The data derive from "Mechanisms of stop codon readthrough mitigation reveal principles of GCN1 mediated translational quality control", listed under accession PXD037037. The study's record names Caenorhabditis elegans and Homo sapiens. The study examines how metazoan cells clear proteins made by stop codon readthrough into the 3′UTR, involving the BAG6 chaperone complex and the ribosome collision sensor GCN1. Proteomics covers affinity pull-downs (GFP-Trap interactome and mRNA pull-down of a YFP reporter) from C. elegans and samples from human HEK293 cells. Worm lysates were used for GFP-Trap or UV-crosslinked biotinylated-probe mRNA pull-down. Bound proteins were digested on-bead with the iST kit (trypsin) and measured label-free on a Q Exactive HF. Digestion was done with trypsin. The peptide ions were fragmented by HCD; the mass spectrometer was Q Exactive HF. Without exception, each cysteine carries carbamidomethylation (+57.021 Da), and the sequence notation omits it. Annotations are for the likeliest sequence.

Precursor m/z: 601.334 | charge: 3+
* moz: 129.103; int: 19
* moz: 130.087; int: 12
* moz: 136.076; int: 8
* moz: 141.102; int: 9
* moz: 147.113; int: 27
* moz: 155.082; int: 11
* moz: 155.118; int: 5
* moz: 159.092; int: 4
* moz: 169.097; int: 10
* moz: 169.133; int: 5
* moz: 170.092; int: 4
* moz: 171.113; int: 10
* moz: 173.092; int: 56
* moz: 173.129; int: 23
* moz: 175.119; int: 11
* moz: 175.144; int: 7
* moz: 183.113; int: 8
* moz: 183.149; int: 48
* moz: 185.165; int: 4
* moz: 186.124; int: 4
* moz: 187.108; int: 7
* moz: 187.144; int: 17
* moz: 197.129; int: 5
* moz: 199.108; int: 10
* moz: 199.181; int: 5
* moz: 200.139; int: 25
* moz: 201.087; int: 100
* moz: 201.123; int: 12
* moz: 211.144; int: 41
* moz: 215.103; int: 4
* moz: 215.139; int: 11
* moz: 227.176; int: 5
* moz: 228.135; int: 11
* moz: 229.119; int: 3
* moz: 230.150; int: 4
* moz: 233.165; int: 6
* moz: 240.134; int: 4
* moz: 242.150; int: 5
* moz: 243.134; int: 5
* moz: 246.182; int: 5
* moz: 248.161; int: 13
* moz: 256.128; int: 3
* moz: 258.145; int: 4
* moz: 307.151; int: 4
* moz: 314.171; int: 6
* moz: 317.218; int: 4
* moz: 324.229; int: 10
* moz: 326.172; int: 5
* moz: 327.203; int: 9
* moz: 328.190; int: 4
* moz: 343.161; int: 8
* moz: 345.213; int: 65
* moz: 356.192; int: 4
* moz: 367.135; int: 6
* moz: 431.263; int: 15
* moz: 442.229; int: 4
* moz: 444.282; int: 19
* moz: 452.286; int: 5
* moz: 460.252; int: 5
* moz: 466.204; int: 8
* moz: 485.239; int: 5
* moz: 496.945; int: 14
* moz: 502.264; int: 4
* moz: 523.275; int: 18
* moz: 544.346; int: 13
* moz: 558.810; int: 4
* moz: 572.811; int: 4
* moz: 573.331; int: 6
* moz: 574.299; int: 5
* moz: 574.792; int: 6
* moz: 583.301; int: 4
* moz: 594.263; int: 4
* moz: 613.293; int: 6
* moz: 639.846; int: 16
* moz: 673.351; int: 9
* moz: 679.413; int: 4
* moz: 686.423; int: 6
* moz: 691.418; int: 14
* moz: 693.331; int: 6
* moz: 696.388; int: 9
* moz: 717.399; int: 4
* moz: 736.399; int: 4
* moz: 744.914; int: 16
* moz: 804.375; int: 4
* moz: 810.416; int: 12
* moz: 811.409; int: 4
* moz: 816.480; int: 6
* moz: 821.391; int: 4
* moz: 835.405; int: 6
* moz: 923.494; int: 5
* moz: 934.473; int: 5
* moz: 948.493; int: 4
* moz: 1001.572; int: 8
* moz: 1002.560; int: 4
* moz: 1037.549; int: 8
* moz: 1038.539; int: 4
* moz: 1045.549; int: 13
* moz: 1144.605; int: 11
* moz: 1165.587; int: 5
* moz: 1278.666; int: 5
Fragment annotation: y(1)+ +K 147.113, y(2)+ +T 248.161, y(3)+ +P 345.213, y(4)+ +V 444.282, y(6)+ +ND 673.351, y(7)+ +H 810.416, y(8)+ +L 923.494, y(10)+ +QN 1165.587, y(10)++ 583.301, y(11)++ +L 639.846, y(12)++ +L 696.388, y(13)++ +P 744.914, y(13)+++ 496.945, b(2)+ +AE 201.087, b(3)+ +I 314.171, y(1)-H2O+ 129.103, y(1)-NH3+ 130.087, y(2)-H2O+ 230.150, y(3)-H2O+ 327.203, y(3)-NH3+ 328.190, y(10)-H2O++ 574.299, y(10)-NH3++ 574.792, y(13)-NH3++ 736.399, a(2)+ 173.092, int IPL 324.229, int LQN 356.192, int HND 367.135, int PLLQ 452.286, int HNDV 466.204, int PLLQNL 679.413
Rank 1: AEIPLLQNLHNDVPTK
Est. probability: 99%
Modified residues: none
Intensity explained: 45%
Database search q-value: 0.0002
Species: Caenorhabditis elegans
Neutral mass: 1800.980 Da
Residues the ladder does not order: A1-E2, Q7-N8, N11-D12